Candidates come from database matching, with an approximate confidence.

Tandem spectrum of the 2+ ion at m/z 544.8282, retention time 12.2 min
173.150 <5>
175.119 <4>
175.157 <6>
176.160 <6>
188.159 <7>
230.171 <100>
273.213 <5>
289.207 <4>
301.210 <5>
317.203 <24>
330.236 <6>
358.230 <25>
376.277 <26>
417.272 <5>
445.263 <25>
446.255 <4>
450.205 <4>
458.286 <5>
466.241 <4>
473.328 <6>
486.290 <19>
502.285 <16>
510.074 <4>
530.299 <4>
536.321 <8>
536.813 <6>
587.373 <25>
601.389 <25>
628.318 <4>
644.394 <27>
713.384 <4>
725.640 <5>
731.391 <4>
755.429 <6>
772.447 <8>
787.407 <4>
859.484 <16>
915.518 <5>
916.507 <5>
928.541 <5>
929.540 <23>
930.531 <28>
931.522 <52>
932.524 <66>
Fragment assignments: 376.277 is y1 +K(tmt), 587.373 is y4 +PGG, 644.394 is y5 +G, 772.447 is y6 +Q, 317.203 is b1 +(tmt)-S, 445.263 is b2 +Q, 502.285 is b3 +G, 713.384 is b6 +PGG, 755.429 is y6-NH3, 289.207 is a1, 417.272 is a2, 536.321 is p-NH3(2+), 230.171 is intact tag
Proposed sequence: (tmt)-SQGPGGK(tmt)
P(correct): 0.85
Other candidates: none
Modifications: a TMT 6/10/11-plex tag on the N-terminus and a TMT 6/10/11-plex tag on K7; Monoisotopic mass: 1087.6392 Da; Mass error: +2.5 ppm; Explained intensity: 43%; Backbone bonds with an ion: 4 of 6; Measured neutral mass: 1087.642 Da; Order taken from the database: P4-G6

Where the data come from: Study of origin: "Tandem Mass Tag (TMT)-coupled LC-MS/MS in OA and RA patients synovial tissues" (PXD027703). Origin (species): Homo sapiens. The protease here was trypsin. Tandem mass spectra were obtained on Q Exactive by means of HCD fragmentation.